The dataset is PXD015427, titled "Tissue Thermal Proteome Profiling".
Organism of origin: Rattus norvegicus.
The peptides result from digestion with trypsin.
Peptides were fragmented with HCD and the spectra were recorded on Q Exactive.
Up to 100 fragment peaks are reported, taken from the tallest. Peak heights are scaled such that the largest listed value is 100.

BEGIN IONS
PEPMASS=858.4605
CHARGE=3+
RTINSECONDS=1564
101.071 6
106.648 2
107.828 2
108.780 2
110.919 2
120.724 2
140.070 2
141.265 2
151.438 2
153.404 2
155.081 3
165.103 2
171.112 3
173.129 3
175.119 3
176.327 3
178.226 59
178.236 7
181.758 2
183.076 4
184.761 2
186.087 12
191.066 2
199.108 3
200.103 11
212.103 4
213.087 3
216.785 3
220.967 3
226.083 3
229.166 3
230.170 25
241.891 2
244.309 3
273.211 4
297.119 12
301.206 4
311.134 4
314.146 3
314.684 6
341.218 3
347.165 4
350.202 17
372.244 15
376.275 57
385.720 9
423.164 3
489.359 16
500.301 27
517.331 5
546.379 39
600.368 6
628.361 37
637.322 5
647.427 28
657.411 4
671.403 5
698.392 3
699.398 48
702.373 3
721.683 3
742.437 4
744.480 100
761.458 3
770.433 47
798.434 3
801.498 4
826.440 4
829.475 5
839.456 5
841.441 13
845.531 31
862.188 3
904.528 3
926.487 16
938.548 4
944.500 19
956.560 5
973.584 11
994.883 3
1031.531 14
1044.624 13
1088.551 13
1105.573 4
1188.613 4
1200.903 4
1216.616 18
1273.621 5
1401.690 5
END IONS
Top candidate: (+229.16)-AAQQAASSSGQGQQAQTPTGIK(+229.16) (confidence 99%)
Calculated monoisotopic mass: 2572.3611 Da
Intensity explained: 71%
Backbone bonds with an ion: 20 of 21
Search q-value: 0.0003
From protein: non-specific serine/threonine protein kinase (Csnk1a1, A0ABK0L4K7)
Residues: 305-326
Species: Rattus norvegicus
Measured neutral mass: 2572.360 Da
Stretches of unproven order: none
Peaks accounted for: 101.071: Imm-Q; 171.112: internal GI; 186.087: internal GQ; 199.108: internal TP; 200.103: internal AQ; 230.170: intact tag; 273.211: a1; 301.206: b1; 314.146: internal QGQ; 372.244: b2; 376.275: y1; 489.359: y2; 500.301: b3; 546.379: y3; 600.368: a4; 628.361: b4; 647.427: y4; 671.403: a5; 699.398: b5; 742.437: a6; 744.480: y5; 770.433: b6; 839.456: b7-H2O; 845.531: y6; 926.487: b8-H2O; 944.500: b8; 956.560: y7-NH3; 973.584: y7; 1031.531: b9; 1044.624: y8; 1088.551: b10; 1188.613: a11; 1216.616: b11; 1273.621: b12; 1401.690: b13